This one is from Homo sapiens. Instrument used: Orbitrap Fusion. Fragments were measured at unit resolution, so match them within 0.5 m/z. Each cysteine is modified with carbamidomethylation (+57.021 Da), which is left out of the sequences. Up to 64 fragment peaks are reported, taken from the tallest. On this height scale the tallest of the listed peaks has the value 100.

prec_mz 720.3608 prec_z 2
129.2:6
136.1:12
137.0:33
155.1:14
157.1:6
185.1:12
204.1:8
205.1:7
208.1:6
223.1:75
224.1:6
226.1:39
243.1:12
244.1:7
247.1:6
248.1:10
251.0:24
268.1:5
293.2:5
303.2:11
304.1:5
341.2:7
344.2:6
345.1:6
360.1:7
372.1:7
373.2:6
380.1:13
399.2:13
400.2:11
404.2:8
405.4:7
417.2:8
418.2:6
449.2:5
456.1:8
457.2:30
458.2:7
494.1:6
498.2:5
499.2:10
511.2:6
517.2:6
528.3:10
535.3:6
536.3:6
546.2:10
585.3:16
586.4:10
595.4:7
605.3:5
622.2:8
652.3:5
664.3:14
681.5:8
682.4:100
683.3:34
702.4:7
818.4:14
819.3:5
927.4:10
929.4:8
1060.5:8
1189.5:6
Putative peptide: SYENQK(+8)PPFDAK(+8) (near certain)
Modified residues: a heavy SILAC label on K6 and a heavy SILAC label on K12
Calculated mass: 1438.7063 Da
Mass error: +0.5 ppm
Cleavages seen: 9 of 11
Protein: NADPH--cytochrome P450 reductase (POR, P16435)
Location: 268-279
Organism: Homo sapiens
Observed mass: 1438.707 Da
Order not fixed by the main ion series: S1-Y2, P8-F9
Annotated peaks: 136.1 is imm(Y) | 137.0 is y1-H2O | 155.1 is y1 | 208.1 is y2-H2O | 223.1 is a2 | 226.1 is y2 | 251.0 is b2 | 341.2 is y3 | 380.1 is b3 | 494.1 is b4 | 585.3 is y5 | 595.4 is y10^2 | 605.3 is b5-NH3 | 622.2 is b5 | 664.3 is y6-H2O | 682.4 is y6 | 683.3 is y6 M+1 | 818.4 is y7 | 819.3 is y7 M+1 | 929.4 is y8-NH3 | 1060.5 is y9 | 1189.5 is y10